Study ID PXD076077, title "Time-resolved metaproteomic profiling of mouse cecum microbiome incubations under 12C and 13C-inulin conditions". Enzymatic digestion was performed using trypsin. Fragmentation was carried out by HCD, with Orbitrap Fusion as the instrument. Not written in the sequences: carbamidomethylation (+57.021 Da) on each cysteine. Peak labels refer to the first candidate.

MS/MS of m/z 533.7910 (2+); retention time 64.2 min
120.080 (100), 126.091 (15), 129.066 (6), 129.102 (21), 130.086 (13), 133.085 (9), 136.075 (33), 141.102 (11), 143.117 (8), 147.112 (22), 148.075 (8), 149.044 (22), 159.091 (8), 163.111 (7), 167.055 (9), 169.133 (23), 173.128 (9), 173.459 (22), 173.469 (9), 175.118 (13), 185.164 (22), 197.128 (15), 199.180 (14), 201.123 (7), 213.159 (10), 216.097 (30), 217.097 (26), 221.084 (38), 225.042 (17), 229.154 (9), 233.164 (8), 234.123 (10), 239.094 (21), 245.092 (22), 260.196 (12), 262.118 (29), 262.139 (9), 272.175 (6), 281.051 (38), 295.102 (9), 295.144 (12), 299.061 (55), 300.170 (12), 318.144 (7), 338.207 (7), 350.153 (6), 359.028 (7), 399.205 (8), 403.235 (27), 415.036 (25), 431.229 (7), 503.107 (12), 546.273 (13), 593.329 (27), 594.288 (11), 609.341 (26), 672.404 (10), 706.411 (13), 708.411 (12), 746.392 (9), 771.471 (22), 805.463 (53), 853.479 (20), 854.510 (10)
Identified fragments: 147.11: y1 +K | 260.20: y2 +I | 609.34: y5 +MAF | 708.41: y6 +V | 805.46: y7 +P | 403.24: y7++ | 262.12: b2 +FN | 129.10: y1-H2O | 130.09: y1-NH3 | 245.09: b2-NH3 | 234.12: a2 | 350.15: int MAF | 399.21: int PVMA | 546.27: int PVMAF | 120.08: imm. F
Sequence: FNPVMAFIK
Confidence: 0.99
Modified residues: none
Chemical formula: C52H79N11O11S
Theoretical neutral mass: 1065.5681 Da
Precursor error: -0.6 ppm
Matched intensity: 33%